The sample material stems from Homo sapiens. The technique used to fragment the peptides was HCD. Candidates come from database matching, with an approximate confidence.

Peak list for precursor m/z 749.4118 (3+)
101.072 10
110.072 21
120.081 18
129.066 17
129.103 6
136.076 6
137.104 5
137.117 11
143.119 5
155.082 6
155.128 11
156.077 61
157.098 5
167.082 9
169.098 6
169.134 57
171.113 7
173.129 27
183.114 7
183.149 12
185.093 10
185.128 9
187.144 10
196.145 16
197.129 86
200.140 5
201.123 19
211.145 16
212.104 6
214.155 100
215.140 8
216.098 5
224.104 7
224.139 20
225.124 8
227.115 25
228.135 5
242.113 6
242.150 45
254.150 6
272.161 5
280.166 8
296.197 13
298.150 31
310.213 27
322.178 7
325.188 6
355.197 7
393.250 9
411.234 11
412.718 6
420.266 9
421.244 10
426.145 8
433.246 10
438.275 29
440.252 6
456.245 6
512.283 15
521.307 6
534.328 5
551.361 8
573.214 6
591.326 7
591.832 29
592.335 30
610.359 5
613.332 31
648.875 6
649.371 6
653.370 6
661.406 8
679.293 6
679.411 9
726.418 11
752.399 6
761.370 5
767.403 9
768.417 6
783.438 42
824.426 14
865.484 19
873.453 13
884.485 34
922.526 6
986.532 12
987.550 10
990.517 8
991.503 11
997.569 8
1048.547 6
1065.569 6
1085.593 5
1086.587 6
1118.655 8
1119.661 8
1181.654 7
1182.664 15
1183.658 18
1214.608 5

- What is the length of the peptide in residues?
  Peptide length = 22 residues.

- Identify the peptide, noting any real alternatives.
  QIPVLQTNNGPSLTGLTTIAAH, 99%

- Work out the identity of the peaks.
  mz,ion
101.072,a1
110.072,immonium H
143.119,int(GL-CO)
155.082,int(GP)
156.077,y1
157.098,int(PS-CO)
167.082,int(PS-H2O)
169.134,int(PV-CO)
171.113,int(GL)
173.129,int(SL-CO)
183.114,int(SL-H2O)
183.149,int(IP-CO)
185.093,int(PS)
185.128,int(IA)
187.144,int(LT-CO)
197.129,int(PV)
201.123,int(SL)
211.145,int(IP)
214.155,a2
215.140,int(LT)
216.098,int(TN)
224.104,int(GPS-H2O)
224.139,b2-H2O
225.124,b2-NH3
227.115,y2
242.113,int(GPS)
242.150,b2
254.150,int(LTG-H2O)
272.161,int(LTG)
298.150,y3
310.213,int(IPV)
322.178,b3-NH3
355.197,int(GPSL)
411.234,y4
420.266,b4-H2O
421.244,b4-NH3
438.275,b4
456.245,int(PSLTG)
512.283,y5
534.328,b5-NH3
551.361,b5
591.326,y12^2
613.332,y6
661.406,b6-H2O
679.411,b6
726.418,y7
783.438,y8
884.485,y9
997.569,y10
1048.547,b10-NH3
1065.569,b10
1181.654,y12

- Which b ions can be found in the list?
  b2, b4, b5, b6 and b10.

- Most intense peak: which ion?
  At m/z 214.155 the ion is a2, which denotes the first 2 residues (QI), charge 1+, minus CO.